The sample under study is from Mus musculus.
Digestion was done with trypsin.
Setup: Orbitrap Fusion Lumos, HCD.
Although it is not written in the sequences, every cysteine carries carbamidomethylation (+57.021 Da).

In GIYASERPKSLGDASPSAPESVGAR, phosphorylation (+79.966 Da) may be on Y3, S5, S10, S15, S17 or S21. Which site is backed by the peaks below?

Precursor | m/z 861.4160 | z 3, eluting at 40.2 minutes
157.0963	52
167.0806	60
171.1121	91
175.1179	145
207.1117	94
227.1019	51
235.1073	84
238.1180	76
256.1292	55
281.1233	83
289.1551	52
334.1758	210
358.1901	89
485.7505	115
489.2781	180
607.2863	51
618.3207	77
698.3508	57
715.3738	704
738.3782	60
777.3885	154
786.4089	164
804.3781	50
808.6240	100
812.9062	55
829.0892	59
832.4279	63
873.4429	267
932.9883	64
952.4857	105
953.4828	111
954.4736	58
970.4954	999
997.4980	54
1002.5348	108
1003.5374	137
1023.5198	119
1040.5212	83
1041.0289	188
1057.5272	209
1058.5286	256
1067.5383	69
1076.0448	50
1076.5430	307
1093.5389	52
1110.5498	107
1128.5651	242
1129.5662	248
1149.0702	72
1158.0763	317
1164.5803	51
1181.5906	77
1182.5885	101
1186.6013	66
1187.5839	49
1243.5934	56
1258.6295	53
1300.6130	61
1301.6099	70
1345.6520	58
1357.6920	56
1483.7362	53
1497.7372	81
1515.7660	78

Agreement with b7 at 777.3885 and b9 at 1002.5348 is found for S10 but not for S5. Looking at y11 at 1057.5272, y12 at 1128.5651 and y14 at 1300.6130, the match is with S10, not with S15. Agreement with b3 at 334.1758, b7 at 777.3885 and b9 at 1002.5348 is found for S10 but not for Y3. Modified at S10: GIYASERPKS(ph)LGDASPSAPESVGAR.

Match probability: 0.98
Fragment annotation: 175.1179 [y1], 489.2781 [y5], 618.3207 [y6], 715.3738 [y7], 358.1901 [y7 2+], 786.4089 [y8], 873.4429 [y9], 970.4954 [y10], 485.7505 [y10 2+], 1057.5272 [y11], 1128.5651 [y12], 1243.5934 [y13], 1300.6130 [y14], 171.1121 [b2], 334.1758 [b3], 777.3885 [b7], 1002.5348 [b9], 698.3508 [y7-NH3], 952.4857 [y10-H2O], 1110.5498 [y12-H2O], 1076.0448 [y22-H3PO4 2+], 157.0963 [VG internal], 207.1117 [YA-CO internal], 227.1019 [PE internal], 235.1073 [YA internal], 238.1180 [ASP-H2O internal], 256.1292 [ASP internal], 953.4828 [y10-H2O isotope], 1058.5286 [y11 isotope], 1129.5662 [y12 isotope], 1301.6099 [y14 isotope]